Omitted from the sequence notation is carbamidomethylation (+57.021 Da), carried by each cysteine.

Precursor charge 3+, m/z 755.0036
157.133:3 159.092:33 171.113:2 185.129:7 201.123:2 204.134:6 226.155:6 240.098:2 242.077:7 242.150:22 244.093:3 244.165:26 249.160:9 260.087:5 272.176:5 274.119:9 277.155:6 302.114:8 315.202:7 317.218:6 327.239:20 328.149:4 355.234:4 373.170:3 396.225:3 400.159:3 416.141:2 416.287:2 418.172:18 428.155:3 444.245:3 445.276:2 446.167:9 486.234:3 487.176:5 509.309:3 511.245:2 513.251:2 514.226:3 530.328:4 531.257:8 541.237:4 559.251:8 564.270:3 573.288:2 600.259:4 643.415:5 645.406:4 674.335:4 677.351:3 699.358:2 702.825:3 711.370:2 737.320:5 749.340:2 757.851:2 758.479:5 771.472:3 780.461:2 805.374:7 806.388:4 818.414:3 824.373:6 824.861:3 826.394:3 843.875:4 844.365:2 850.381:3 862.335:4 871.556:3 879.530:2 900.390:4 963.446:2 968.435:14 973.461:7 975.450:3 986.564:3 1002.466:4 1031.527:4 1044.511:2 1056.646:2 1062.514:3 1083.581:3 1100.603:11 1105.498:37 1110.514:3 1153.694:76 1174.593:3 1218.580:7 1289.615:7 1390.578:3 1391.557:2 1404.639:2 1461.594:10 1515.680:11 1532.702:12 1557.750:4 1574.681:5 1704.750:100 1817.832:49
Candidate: GSDWLGDQDAIHYMTEEAPK
Confidence: 99%
Modifications: none; Molecular formula: C98H143N25O35S; Calculated mass: 2261.9899 Da; Precursor error: -0.4 ppm; Matched intensity: 57%; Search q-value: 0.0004; Taxon: Nematostella vectensis; Precursor neutral mass: 2261.989 Da; Order not fixed by the main ion series: G1-D3, P19-K20
Peak labels:
244.165 y2 +PK
315.202 y3 +A
444.245 y4 +E
573.288 y5 +E
674.335 y6 +T
805.374 y7 +M
968.435 y8 +Y
1105.498 y9 +H
1218.580 y10 +I
1289.615 y11 +A
1404.639 y12 +D
702.825 y12^2
1532.702 y13 +Q
824.373 y14^2 +D
1704.750 y15 +G
1817.832 y16 +L
1002.466 y17^2 +W
260.087 b3 +GSD
446.167 b4 +W
559.251 b5 +L
226.155 y2-H2O
1515.680 y13-NH3
757.851 y13-H2O^2
843.875 y15-H2O^2
844.365 y15-NH3^2
242.077 b3-H2O
428.155 b4-H2O
541.237 b5-H2O
418.172 a4
531.257 a5
157.133 internal AI-CO
171.113 internal LG
185.129 internal AI
244.093 internal DQ
274.119 internal DW-CO
302.114 internal DW
416.141 internal GDQD
159.092 imm. W

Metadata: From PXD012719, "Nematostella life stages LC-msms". In terms of species, the sample is from Nematostella vectensis. Digestion of the proteins employed trypsin. Spectrometer: Q Exactive. Processing: isotope clusters collapsed and converted to charge 1; other peaks left as measured.